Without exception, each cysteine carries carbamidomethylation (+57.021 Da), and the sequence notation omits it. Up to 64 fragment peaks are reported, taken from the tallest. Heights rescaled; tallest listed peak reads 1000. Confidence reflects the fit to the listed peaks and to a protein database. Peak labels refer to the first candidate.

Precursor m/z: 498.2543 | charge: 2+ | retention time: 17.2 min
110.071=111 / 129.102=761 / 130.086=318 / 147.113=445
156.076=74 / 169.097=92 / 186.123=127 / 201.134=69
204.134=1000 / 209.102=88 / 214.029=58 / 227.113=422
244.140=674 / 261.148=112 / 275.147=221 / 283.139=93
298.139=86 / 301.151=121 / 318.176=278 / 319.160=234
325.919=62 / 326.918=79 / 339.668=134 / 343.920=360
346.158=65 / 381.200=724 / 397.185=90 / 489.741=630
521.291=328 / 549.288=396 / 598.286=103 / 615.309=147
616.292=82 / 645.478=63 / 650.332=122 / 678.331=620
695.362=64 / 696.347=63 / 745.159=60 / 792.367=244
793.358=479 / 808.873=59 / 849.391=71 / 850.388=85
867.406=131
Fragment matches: 147.113 -> y1, 204.134 -> y2, 318.176 -> y3, 615.309 -> y6, 244.140 -> b2, 381.200 -> b3, 549.288 -> b5, 275.147 -> b5 2+, 678.331 -> b6, 339.668 -> b6 2+, 792.367 -> b7, 849.391 -> b8, 129.102 -> y1-H2O, 130.086 -> y1-NH3, 186.123 -> y2-H2O, 301.151 -> y3-NH3, 598.286 -> y6-NH3, 227.113 -> b2-NH3, 521.291 -> a5, 650.332 -> a6, 489.741 -> parent-NH3 2+, 169.097 -> internal PA, 298.139 -> internal PAE, 110.071 -> imm. H
Peptide candidates:
- SRHPAENGK | 0.99
Modified residues: none
Error: -0.4 ppm
Explained intensity: 77%
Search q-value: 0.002
Species: Homo sapiens
Peptide ends: one end was not made by the enzyme
Residues the ladder does not order: S1-R2, P4-A5

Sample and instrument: The sample derives from Homo sapiens. The sample: run type: fraction series; material: kidney cortex biopsy, pooled; fraction: gel slice 24. Protein cleavage by trypsin. Acquisition was done on Q Exactive HF.